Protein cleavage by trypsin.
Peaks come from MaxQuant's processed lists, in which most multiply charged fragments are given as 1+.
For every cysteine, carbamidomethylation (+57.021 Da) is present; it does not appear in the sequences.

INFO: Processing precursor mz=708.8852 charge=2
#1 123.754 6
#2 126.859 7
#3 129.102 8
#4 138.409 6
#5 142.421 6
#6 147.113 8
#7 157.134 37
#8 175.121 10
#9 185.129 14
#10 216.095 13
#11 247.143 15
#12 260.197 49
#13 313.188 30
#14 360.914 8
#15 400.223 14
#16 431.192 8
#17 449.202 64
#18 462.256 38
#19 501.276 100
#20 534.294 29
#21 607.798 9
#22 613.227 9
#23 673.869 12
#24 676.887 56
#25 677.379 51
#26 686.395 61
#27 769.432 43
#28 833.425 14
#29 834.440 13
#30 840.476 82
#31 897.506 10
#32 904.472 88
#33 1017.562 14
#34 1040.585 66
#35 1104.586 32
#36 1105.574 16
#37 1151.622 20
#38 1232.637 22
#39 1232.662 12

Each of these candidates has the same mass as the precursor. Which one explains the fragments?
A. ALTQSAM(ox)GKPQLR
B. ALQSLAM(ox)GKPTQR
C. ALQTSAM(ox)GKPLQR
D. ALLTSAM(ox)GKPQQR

It's B: ALQSLAM(ox)GKPTQR. Count of matched b and y ions: 5 for A, 11 for B, 7 for C and 3 for D.

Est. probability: 0.99
Annotated peaks: 501.28 y4; 904.47 y8; 840.48 y8-CH4SO; 1040.59 y10-CH4SO; 686.40 y6; 676.89 precursor-CH4SO²⁺; 769.43 y7-CH4SO; 157.13 a2; 1104.59 y10; 313.19 b3; 1232.64 y11; 400.22 b4; 833.43 y7; 1017.56 y9; 185.13 b2; 175.12 y1